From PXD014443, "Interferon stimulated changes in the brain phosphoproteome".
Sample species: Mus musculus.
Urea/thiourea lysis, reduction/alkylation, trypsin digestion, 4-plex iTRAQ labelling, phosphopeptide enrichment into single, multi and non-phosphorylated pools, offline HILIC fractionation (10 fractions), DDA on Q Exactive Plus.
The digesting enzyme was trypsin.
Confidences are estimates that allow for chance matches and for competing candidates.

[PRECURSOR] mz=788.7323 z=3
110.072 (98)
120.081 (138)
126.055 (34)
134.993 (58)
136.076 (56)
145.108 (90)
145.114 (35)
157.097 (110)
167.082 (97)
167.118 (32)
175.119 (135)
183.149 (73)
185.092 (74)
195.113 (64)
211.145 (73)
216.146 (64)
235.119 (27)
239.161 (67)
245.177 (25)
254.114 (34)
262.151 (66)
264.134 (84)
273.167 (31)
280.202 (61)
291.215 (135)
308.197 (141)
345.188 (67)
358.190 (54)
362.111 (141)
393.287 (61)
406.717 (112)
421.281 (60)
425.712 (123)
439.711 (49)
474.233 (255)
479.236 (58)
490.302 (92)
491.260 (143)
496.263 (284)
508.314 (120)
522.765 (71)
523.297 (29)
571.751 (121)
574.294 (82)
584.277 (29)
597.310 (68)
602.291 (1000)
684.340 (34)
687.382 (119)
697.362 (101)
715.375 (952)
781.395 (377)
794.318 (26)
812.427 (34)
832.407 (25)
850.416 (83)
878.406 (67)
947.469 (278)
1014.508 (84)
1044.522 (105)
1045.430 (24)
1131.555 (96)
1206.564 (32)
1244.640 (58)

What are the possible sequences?
[+144.1021]-AEEQLPPLLSPPS[+79.9663]PSTPHSR
How sure: 99%

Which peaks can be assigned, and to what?
imm H 110.07 | cleaved tag 145.11 | internal-SP-CO 157.10 | internal-SP-H2O 167.08 | internal-PP-CO 167.12 | y1 175.12 | internal-LP-CO 183.15 | internal-SP 185.09 | internal-PP 195.11 | internal-LP 211.15 | b1 216.15 | internal-PH 235.12 | y2 262.15 | internal-LPP 308.20 | b2 345.19 | internal-PPS[+79.9663] 362.11 | internal-LPPL 421.28 | y8-H3PO4(2+) 425.71 | b3 474.23 | y4-NH3 479.24 | y4 496.26 | internal-PPLLS 508.31 | y10-H3PO4(2+) 522.77 | y10(2+) 571.75 | a4 574.29 | b4-H2O 584.28 | y5 597.31 | b4 602.29 | y6 684.34 | a5 687.38 | b5-H2O 697.36 | b5 715.38 | y7 781.40 | b6 812.43 | y8-H3PO4 850.42 | y9-H3PO4 947.47 | y10-H3PO4 1044.52 | y11-H3PO4 1131.56 | y12-H3PO4 1244.64

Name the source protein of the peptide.
Myosin phosphatase Rho-interacting protein (Mprip, P97434), residues 280 to 299; the same sequence is also encoded elsewhere (other genes: 1).

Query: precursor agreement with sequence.
The expected m/z is 788.7288, making the error +4.5 ppm.